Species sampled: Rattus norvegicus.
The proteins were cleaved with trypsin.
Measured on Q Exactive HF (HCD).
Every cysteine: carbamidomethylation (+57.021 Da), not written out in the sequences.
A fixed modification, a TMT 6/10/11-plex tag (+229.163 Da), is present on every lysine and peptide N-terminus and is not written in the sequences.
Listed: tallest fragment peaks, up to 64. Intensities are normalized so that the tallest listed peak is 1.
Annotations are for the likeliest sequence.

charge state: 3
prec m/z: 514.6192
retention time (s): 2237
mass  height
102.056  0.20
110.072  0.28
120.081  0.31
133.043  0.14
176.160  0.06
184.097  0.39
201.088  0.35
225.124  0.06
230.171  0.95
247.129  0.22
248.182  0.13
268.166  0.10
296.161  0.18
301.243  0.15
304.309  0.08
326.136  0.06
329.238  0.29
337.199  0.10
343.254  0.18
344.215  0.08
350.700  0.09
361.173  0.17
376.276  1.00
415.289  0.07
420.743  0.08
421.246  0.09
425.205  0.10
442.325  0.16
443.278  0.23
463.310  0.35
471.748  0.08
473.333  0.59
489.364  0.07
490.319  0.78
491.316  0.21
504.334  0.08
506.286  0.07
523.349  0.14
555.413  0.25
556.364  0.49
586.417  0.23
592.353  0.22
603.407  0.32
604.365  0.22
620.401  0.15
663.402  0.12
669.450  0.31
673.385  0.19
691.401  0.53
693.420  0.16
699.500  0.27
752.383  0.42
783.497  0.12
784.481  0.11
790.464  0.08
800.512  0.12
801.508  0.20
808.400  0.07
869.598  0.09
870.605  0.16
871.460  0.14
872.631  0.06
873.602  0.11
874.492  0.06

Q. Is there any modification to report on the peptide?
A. Negative.

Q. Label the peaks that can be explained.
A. 102.06 imm E, 120.08 imm F, 133.04 imm C(cam), 230.17 intact tag, 343.25 b_1, 376.28 y_1, 463.31 y_2, 490.32 b_2, 592.35 y_3, 604.37 b_3, 663.40 a_4, 673.39 b_4-H2O, 691.40 b_4, 752.38 y_4, 790.46 b_5

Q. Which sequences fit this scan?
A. LFNSVCESK - 99%

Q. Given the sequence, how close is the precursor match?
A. Calculated m/z 514.6181 implies an error of +2.1 ppm.